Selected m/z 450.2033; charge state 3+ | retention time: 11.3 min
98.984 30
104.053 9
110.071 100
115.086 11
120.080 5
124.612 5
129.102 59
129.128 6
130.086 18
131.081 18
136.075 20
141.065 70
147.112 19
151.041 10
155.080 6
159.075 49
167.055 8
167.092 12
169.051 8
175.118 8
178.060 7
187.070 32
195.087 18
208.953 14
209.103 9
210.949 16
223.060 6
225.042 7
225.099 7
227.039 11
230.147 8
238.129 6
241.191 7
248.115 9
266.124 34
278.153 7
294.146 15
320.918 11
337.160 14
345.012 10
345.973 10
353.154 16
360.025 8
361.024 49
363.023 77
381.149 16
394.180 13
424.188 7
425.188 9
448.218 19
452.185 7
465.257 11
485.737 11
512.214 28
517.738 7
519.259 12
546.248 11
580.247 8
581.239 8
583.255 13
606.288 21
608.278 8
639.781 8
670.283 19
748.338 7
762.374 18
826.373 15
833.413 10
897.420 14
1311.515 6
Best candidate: ADAGHAGVSASMM(+15.99)K
Chance of being right: 0.70
Other candidates: ADAGHAGVSASM(+15.99)MK 0.25
The peaks do not settle the modification site.
Protein's organism: Canis lupus | Precursor neutral mass: 1347.588 Da
Peak assignments (best match):
* 147.11 = y1
* 294.15 = y2
* 425.19 = y3
* 512.21 = y4
* 583.26 = y5
* 670.28 = y6
* 826.37 = y8
* 897.42 = y9
* 517.74 = y10^2
* 546.25 = y11^2
* 187.07 = b2
* 452.19 = b5
* 580.25 = b7
* 129.10 = y1-18
* 130.09 = y1-17
* 230.15 = y2-64
* 448.22 = y4-64
* 519.26 = y5-64
* 606.29 = y6-64
* 762.37 = y8-64
* 833.41 = y9-64
* 485.74 = y10-64^2
* 748.34 = b9-18
* 159.08 = a2
* 424.19 = a5
* 266.12 = internal AGH
* 337.16 = internal AGHA
* 381.15 = internal DAGH
* 104.05 = imm. M
* 110.07 = imm. H

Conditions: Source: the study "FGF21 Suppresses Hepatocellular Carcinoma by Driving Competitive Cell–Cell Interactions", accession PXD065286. Origin (species): Canis lupus familiaris. The digest was prepared with trypsin. The instrument used was Q Exactive.